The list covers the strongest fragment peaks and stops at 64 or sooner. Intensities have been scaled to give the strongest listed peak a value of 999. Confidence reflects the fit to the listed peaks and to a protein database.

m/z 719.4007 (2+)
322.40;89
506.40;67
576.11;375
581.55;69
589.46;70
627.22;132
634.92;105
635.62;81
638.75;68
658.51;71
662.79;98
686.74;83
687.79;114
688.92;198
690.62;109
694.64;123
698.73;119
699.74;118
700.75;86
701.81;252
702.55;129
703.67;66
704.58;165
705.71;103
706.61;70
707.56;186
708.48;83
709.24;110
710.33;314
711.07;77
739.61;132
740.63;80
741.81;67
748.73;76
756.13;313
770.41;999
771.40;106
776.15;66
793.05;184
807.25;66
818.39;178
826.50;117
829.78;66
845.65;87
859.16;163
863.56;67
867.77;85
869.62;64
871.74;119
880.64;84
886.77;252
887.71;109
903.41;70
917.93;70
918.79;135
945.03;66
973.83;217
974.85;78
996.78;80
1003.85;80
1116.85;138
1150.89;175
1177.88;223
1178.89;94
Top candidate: FIGM(+15.99)SGLPLAIFR
How sure: 0.99
Close rivals: n/a
Modified residues: oxidation on M4 | Matched intensity: 24% | Cleavages seen: 7 of 12 | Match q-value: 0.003 | Precursor neutral mass: 1436.787 Da | Stretches of unproven order: F1-I2, G3-M4, L7-L9, F12-R13
Labelled peaks: 322.40 -> y2; 506.40 -> y4; 829.78 -> y7; 886.77 -> y8; 973.83 -> y9; 1177.88 -> y11; 589.46 -> y11 2+; 1003.85 -> b10; 1116.85 -> b11; 869.62 -> y8-NH3; 704.58 -> b7-H2O; 581.55 -> a6; 710.33 -> parent-H2O 2+; 887.71 -> y8 isotope; 974.85 -> y9 isotope; 1178.89 -> y11 isotope

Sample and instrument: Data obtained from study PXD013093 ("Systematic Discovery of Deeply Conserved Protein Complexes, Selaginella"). Sampled organism(s): Selaginella moellendorffii. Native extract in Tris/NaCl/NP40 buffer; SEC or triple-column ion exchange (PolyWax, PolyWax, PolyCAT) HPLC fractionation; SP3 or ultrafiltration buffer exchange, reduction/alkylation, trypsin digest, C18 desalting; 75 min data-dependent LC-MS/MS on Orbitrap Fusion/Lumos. Sample conditions: run type: fraction series; material: green tissue; extract: native protein extract, size exclusion chromatography; fraction: SEC fraction 26. Peptides were generated by digestion with trypsin. Spectra were acquired on Orbitrap Fusion Lumos. Fragment masses are of low resolution, good to about 0.5 m/z.